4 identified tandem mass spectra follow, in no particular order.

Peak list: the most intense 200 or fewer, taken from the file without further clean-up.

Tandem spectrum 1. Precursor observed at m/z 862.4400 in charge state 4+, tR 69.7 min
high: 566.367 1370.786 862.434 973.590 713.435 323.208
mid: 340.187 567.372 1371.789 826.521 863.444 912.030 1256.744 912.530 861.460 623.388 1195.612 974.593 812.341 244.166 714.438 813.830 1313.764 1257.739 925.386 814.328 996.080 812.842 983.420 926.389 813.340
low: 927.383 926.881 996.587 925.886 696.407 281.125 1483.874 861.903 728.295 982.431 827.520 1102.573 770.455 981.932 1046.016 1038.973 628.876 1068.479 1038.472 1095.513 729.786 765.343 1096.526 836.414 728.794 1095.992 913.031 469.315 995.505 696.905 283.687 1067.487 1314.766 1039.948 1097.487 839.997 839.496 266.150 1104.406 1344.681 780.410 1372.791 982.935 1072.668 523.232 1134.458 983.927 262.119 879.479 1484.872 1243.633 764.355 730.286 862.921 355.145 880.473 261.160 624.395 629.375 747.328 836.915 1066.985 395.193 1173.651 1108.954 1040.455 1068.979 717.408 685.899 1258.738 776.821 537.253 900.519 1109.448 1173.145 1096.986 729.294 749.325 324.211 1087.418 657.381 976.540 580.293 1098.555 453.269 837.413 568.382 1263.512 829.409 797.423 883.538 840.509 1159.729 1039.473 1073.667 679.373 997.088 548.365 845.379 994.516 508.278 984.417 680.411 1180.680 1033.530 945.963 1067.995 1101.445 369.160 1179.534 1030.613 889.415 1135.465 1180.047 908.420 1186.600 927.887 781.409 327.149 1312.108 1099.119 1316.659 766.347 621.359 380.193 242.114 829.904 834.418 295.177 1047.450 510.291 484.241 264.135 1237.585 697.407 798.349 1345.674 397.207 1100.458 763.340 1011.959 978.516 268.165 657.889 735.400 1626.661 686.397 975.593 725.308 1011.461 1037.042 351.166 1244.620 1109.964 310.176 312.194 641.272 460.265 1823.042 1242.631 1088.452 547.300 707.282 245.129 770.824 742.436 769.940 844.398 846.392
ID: KSC[Carbamidomethyl]DTPPPC[Carbamidomethyl]PRC[Carbamidomethyl]PAPELLGGPSVFLFPPKPK (90%)
Chemical formula: C156H244N40O42S3; Backbone bonds with an ion: 13 of 30; Order not shown by the fragments: K1-C12, P13-A14, P15-L17, P21-S22, P28-K29, P30-K31
Annotated peaks: [(242.11, "internal GPS"), (244.17, "y2"), (245.13, "internal FP"), (261.16, "internal FL"), (266.15, "internal PAP"), (283.69, "y5++"), (323.21, "internal PPK"), (324.21, "internal PPK isotope"), (340.19, "internal PEL"), (355.15, "internal PPC[Carbamidomethyl]"), (395.19, "internal PAPE"), (453.27, "internal PELL"), (469.32, "y4"), (508.28, "internal PAPEL"), (510.29, "internal PELLG"), (566.37, "y5"), (567.37, "y5 isotope"), (621.36, "internal PAPELL"), (628.88, "y11++"), (629.38, "y11++ isotope"), (657.38, "y12++"), (685.90, "y13++"), (686.40, "y13++ isotope"), (696.41, "y6-NH3"), (697.41, "y6-NH3 isotope"), (713.44, "y6"), (714.44, "y6 isotope"), (742.44, "y14++"), (826.52, "y7"), (827.52, "y7 isotope"), (912.03, "y17++"), (912.53, "y17++ isotope"), (913.03, "y17++ 2nd isotope"), (973.59, "y8"), (974.59, "y8 isotope"), (975.59, "y8 2nd isotope"), (996.08, "y19++"), (996.59, "y19++ isotope"), (997.09, "y19++ 2nd isotope"), (1072.67, "y9"), (1073.67, "y9 isotope"), (1179.53, "b22-NH3++"), (1237.59, "b23++"), (1256.74, "y11"), (1257.74, "y11 isotope"), (1258.74, "y11 2nd isotope"), (1313.76, "y12"), (1314.77, "y12 isotope"), (1370.79, "y13"), (1371.79, "y13 isotope"), (1372.79, "y13 2nd isotope"), (1483.87, "y14"), (1484.87, "y14 isotope"), (1823.04, "y17")]

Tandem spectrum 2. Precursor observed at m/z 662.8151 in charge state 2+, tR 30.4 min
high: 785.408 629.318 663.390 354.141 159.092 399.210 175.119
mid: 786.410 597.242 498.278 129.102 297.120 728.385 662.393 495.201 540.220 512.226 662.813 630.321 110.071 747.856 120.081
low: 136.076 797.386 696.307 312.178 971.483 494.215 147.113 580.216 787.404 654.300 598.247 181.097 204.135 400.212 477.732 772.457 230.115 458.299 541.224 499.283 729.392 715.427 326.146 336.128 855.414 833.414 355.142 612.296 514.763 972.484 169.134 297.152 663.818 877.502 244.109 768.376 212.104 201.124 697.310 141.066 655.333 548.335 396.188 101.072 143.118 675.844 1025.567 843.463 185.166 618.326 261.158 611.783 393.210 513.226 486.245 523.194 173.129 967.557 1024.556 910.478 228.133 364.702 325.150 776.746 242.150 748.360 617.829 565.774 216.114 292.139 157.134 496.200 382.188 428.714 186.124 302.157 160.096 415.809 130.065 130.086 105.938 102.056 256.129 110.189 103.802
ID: [Gln->pyro-Glu]-QANGWGVMVSHR (99%)
Chemical formula: C57H85N19O16S; Backbone bonds with an ion: 9 of 11; Order not shown by the fragments: Q1-N3
Annotated peaks: [(101.07, "Imm-Q"), (110.07, "Imm-H"), (159.09, "Imm-W"), (160.10, "Imm-W isotope"), (175.12, "y1"), (216.11, "internal GW-CO"), (244.11, "internal GW"), (297.12, "b3"), (312.18, "y2"), (326.15, "a4"), (336.13, "b4-H2O"), (354.14, "b4"), (355.14, "b4 isotope"), (364.70, "y6++"), (382.19, "y3-NH3"), (393.21, "y7++"), (399.21, "y3"), (400.21, "y3 isotope"), (477.73, "y8-NH3++"), (486.25, "y8++"), (498.28, "y4"), (499.28, "y4 isotope"), (512.23, "a5"), (513.23, "a5 isotope"), (514.76, "y9++"), (523.19, "b5-NH3"), (540.22, "b5"), (541.22, "b5 isotope"), (580.22, "b6-NH3"), (597.24, "b6"), (598.25, "b6 isotope"), (612.30, "y5-NH3"), (629.32, "y5"), (630.32, "y5 isotope"), (654.30, "prec-NH3++"), (662.81, "prec++"), (696.31, "b7"), (697.31, "b7 isotope"), (728.39, "y6"), (729.39, "y6 isotope"), (768.38, "y7-NH3"), (785.41, "y7"), (786.41, "y7 isotope"), (971.48, "y8"), (972.48, "y8 isotope")]

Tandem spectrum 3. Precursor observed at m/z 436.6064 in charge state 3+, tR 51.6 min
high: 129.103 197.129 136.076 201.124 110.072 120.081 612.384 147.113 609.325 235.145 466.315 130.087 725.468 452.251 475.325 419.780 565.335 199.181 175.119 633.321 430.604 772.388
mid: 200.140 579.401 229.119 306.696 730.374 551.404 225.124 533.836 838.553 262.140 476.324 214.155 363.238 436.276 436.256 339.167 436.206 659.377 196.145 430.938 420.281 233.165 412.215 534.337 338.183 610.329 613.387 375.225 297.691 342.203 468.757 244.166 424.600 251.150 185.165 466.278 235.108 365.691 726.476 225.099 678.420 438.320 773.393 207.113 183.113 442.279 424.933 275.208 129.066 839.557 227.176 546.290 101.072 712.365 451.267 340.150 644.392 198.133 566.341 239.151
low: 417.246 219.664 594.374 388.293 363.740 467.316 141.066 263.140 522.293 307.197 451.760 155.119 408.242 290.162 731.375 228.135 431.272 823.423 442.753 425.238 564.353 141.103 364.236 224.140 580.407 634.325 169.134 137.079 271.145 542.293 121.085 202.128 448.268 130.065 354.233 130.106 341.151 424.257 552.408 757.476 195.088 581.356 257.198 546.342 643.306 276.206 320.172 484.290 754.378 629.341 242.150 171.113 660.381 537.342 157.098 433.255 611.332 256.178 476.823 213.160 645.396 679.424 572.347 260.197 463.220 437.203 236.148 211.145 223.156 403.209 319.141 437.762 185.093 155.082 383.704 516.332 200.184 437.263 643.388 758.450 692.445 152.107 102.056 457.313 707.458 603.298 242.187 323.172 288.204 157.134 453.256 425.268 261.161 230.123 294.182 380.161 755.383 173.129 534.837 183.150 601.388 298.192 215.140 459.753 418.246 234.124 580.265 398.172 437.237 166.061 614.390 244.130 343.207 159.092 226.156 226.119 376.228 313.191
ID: QLDIIIHSLKK (99%)
Chemical formula: C60H106N16O16; Backbone bonds with an ion: 8 of 10; Order not shown by the fragments: Q1-L2, D3-I4
Annotated peaks: [(101.07, "a1"), (110.07, "Imm-H"), (129.10, "y1-H2O"), (130.09, "y1-NH3"), (130.11, "y1-H2O isotope"), (147.11, "y1"), (214.16, "a2"), (224.14, "b2-H2O"), (225.12, "b2-NH3"), (242.15, "b2"), (257.20, "y2-H2O"), (275.21, "y2"), (297.69, "y5-H2O++"), (298.19, "y5-H2O++ isotope"), (306.70, "y5++"), (307.20, "y5++ isotope"), (320.17, "internal IHS-H2O"), (338.18, "internal IHS"), (339.17, "b3-H2O"), (340.15, "b3-NH3"), (342.20, "internal LDI"), (343.21, "internal LDI isotope"), (354.23, "y6-H2O++"), (363.24, "y6++"), (363.74, "y6++ isotope"), (364.24, "internal IIH"), (388.29, "y3"), (408.24, "b7-H2O++"), (417.25, "b7++"), (419.78, "y7++"), (420.28, "y7++ isotope"), (430.60, "prec-H2O+++"), (430.94, "prec-H2O+++ isotope"), (431.27, "prec-H2O+++ 2nd isotope"), (451.27, "internal IIHS"), (451.76, "b8-H2O++"), (452.25, "b4-H2O"), (453.26, "b4-H2O isotope"), (457.31, "y4-H2O"), (466.28, "internal HSLK"), (475.33, "y4"), (476.32, "y4 isotope"), (533.84, "y9++"), (534.34, "y9++ isotope"), (534.84, "y9++ 2nd isotope"), (565.34, "b5-H2O"), (566.34, "b5-H2O isotope"), (572.35, "b10-H2O++"), (581.36, "b10++"), (594.37, "y5-H2O"), (612.38, "y5"), (613.39, "y5 isotope"), (614.39, "y5 2nd isotope"), (678.42, "b6-H2O"), (679.42, "b6-H2O isotope"), (707.46, "y6-H2O"), (725.47, "y6"), (726.48, "y6 isotope"), (838.55, "y7"), (839.56, "y7 isotope")]

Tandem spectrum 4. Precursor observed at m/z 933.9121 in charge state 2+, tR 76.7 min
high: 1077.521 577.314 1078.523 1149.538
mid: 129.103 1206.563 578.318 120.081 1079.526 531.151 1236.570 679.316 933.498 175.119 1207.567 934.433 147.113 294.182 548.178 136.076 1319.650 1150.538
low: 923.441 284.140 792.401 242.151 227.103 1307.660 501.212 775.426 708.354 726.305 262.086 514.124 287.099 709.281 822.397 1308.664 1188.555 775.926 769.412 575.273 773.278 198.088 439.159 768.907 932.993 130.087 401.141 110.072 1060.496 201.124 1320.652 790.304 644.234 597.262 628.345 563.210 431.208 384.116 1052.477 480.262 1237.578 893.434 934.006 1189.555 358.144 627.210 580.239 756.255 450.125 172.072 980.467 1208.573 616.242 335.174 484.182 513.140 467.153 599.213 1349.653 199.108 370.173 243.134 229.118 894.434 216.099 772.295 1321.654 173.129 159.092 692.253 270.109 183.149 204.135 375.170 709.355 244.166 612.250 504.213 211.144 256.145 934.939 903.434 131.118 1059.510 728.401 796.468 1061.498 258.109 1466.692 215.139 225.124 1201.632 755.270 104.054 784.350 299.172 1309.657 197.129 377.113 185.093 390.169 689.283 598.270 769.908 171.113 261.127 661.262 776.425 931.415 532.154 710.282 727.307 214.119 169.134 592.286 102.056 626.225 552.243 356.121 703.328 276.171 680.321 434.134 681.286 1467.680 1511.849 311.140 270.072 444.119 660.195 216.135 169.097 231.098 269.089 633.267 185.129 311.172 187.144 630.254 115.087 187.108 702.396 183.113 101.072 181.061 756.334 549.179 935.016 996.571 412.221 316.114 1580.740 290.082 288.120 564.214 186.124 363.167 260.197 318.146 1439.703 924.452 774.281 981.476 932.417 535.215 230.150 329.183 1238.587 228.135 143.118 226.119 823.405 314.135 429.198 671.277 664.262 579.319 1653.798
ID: NGDNM[Oxidation]LEPSANMPWFK (99%)
Chemical formula: C81H119N21O26S2; Backbone bonds with an ion: 14 of 15; Order not shown by the fragments: N1-G2
Annotated peaks: [(102.06, "Imm-E"), (104.05, "Imm-M"), (120.08, "Imm-F"), (129.10, "y1-H2O"), (130.09, "y1-NH3"), (147.11, "y1"), (159.09, "Imm-W"), (172.07, "b2"), (185.09, "internal PS"), (199.11, "internal EP-CO"), (215.14, "internal LE-CO"), (225.12, "internal LE-H2O"), (227.10, "internal EP"), (243.13, "internal LE"), (256.15, "internal PW-CO"), (261.13, "internal M[Oxidation]L"), (262.09, "internal NM[Oxidation]"), (269.09, "b3-H2O"), (270.07, "b3-NH3"), (276.17, "y2-H2O"), (284.14, "internal PW"), (287.10, "b3"), (294.18, "y2"), (314.14, "internal EPS"), (370.17, "internal PSAN"), (375.17, "internal NM[Oxidation]L"), (377.11, "internal DNM[Oxidation]"), (384.12, "b4-NH3"), (390.17, "internal M[Oxidation]LE"), (401.14, "b4"), (431.21, "internal PWF"), (434.13, "internal GDNM[Oxidation]"), (480.26, "y3"), (484.18, "b5-CH4SO"), (501.21, "internal PSANM"), (504.21, "internal NM[Oxidation]LE"), (531.15, "b5-NH3"), (532.15, "b5-NH3 isotope"), (548.18, "b5"), (549.18, "b5 isotope"), (577.31, "y4"), (578.32, "y4 isotope"), (579.32, "y4 2nd isotope"), (597.26, "b6-CH4SO"), (598.27, "internal PSANMP"), (633.27, "a6"), (644.23, "b6-NH3"), (661.26, "b6"), (708.35, "y5"), (709.36, "y5 isotope"), (726.31, "b7-CH4SO"), (727.31, "b7-CH4SO isotope"), (772.30, "b7-H2O"), (773.28, "b7-NH3"), (774.28, "b7-NH3 isotope"), (790.30, "b7"), (822.40, "y6"), (823.41, "y6 isotope"), (893.43, "y7"), (894.43, "y7 isotope"), (980.47, "y8"), (981.48, "y8 isotope"), (1059.51, "y9-H2O"), (1060.50, "y9-NH3"), (1061.50, "y9-NH3 isotope"), (1077.52, "y9"), (1078.52, "y9 isotope"), (1079.53, "y9 2nd isotope"), (1188.56, "y10-H2O"), (1189.56, "y10-H2O isotope"), (1206.56, "y10"), (1207.57, "y10 isotope"), (1208.57, "y10 2nd isotope"), (1319.65, "y11"), (1320.65, "y11 isotope"), (1321.65, "y11 2nd isotope"), (1466.69, "y12"), (1580.74, "y13")]
Further peaks fit a co-eluting peptide: LQSTKPIIDLYEEMGK (2+, m/z 932.99): y2 204.14, b2 242.15, b3 329.18, y3 335.17, b9 996.57, y11 1307.66

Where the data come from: organism=Homo sapiens. Fragmentation: HCD.